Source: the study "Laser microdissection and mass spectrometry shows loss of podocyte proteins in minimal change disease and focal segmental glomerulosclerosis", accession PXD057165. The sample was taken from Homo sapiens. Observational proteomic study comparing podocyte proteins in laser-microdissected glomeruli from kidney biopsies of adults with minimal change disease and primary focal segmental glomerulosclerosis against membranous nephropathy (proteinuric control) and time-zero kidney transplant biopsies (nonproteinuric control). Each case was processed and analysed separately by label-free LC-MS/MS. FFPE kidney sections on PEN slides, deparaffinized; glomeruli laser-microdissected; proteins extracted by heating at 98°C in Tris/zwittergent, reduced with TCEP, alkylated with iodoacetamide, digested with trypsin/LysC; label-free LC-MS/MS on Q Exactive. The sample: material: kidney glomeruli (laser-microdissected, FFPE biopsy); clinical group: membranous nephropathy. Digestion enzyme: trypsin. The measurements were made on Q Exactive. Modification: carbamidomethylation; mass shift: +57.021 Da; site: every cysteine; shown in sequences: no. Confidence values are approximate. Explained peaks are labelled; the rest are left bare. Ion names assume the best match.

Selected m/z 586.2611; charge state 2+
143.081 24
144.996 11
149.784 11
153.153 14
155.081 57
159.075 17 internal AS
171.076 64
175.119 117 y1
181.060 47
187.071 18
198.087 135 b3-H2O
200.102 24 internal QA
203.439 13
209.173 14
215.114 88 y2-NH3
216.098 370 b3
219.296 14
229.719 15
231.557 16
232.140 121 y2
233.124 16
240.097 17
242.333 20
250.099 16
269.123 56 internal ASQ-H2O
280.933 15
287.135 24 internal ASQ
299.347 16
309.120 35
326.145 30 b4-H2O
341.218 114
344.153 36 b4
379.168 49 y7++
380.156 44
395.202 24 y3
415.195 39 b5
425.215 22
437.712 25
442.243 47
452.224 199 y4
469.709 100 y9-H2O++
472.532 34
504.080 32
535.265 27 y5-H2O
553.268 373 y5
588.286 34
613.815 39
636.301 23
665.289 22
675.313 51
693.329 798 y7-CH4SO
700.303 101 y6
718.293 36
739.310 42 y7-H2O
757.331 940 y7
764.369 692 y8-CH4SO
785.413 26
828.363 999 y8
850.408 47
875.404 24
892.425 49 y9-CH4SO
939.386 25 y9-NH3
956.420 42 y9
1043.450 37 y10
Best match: GASQAGM[+15.9949]TGYGR
Confidence in the match: fairly confident
Competing matches: NTQQQM[+15.9949]SYR - doubtful
Modifications: oxidation on M7
Elemental formula: C46H74N16O18S
Matched intensity: 84%
Order not shown by the fragments: G1-A2